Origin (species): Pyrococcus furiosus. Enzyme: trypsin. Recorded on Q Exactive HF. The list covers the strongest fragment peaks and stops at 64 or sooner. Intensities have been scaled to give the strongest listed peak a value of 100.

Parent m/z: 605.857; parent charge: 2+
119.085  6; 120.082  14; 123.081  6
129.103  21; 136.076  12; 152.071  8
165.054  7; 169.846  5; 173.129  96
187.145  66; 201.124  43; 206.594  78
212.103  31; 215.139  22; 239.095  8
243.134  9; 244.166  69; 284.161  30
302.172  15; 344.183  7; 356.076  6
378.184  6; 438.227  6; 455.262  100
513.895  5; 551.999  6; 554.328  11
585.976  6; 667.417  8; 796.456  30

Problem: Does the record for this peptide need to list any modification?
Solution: No, none to report.

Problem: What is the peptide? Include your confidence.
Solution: SITIELVPNPK
Assignment confidence: very strong, 99%

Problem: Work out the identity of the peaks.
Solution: {"129.103": "y1-H2O", "173.129": "a2", "187.145": "internal-IT-CO", "201.124": "b2", "212.103": "internal-PN", "215.139": "internal-IT", "243.134": "internal-IE", "244.166": "y2", "284.161": "b3-H2O", "302.172": "b3", "344.183": "internal-TIE", "455.262": "y4", "554.328": "y5", "667.417": "y6", "796.456": "y7"}

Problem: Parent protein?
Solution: Coenzyme A biosynthesis bifunctional protein CoaBC (coaBC, E7FHA4), residues 303 to 313.

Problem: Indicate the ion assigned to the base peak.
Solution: The annotation at m/z 455.262 is y4, which stands for the last 4 residues (PNPK), charge 1+.

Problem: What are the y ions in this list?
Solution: y2, y4, y5, y6 and y7.

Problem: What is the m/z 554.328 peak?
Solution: m/z 554.328, ion y5, the last 5 residues (VPNPK), charge 1+.